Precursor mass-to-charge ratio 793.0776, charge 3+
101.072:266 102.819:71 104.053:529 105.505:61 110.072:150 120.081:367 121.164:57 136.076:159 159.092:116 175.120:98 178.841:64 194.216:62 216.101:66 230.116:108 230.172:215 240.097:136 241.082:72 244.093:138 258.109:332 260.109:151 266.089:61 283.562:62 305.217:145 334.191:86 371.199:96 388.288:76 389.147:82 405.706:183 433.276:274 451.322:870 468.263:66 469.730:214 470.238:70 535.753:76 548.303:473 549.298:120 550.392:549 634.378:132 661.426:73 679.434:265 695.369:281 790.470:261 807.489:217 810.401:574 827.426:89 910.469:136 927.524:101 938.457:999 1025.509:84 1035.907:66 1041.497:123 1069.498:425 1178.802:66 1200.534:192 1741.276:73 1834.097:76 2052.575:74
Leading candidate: (+304.21)-QDFDQMMQEIQEVK(+304.21) [0.99]
Modifications: a TMTpro tag on the N-terminus and a TMTpro tag on K14 | Calculated monoisotopic mass: 2376.1951 Da | Cleavages seen: 11 of 13 | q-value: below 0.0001 | Protein: Proton-coupled zinc antiporter SLC30A9, mitochondrial (Slc30a9, Q5IRJ6) | Stretches of unproven order: Q8-I10
Interpreted peaks: {"101.072": "imm Q", "104.053": "imm M", "120.081": "imm F", "230.116": "QE-CO internal", "240.097": "QE-H2O internal", "244.093": "DQ internal", "258.109": "QE internal", "260.109": "QM internal", "305.217": "whole tag", "433.276": "b1", "451.322": "y1", "548.303": "b2", "550.392": "y2", "661.426": "y3-H2O", "679.434": "y3", "695.369": "b3", "790.470": "y4-NH3", "807.489": "y4", "810.401": "b4", "910.469": "a5", "938.457": "b5", "1041.497": "a6", "1069.498": "b6", "1200.534": "b7"}

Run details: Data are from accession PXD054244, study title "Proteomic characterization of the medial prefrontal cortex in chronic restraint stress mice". Sample: Mus musculus. Sample details: material: medial prefrontal cortex. enzyme=trypsin. The mass spectrometer was Orbitrap Fusion Lumos.